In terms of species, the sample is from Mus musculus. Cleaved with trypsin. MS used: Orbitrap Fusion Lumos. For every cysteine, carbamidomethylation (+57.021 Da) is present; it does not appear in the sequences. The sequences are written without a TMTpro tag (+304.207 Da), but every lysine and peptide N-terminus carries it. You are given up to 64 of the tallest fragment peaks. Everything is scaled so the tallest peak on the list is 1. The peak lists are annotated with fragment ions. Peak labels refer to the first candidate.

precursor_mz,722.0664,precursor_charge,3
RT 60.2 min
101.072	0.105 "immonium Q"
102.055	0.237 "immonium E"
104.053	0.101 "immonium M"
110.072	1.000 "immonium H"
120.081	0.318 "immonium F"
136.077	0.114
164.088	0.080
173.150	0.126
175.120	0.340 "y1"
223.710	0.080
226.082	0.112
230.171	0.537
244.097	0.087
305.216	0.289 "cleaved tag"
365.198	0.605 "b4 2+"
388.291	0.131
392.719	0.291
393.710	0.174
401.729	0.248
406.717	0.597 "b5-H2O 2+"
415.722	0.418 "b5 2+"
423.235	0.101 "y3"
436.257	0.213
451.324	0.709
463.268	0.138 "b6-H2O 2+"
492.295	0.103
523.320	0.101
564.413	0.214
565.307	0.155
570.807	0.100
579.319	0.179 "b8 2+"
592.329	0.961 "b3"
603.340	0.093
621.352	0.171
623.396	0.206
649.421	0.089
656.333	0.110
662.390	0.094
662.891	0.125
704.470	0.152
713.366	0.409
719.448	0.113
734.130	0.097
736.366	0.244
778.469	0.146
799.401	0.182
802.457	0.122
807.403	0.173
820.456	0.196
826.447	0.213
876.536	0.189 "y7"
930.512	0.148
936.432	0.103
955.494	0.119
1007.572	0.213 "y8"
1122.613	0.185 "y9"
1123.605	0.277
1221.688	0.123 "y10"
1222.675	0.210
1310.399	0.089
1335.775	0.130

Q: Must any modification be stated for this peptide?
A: Modifications to report: none.

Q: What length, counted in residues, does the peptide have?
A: 16 residues.

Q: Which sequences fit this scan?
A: {"SAEHTLVDMVQLLFTR": "99%"}
Probably mixed in: MEGNAEESTLFCFAVR [z=3] - 492.295 y4, 736.366 b4, 799.401 y6, 807.403 b5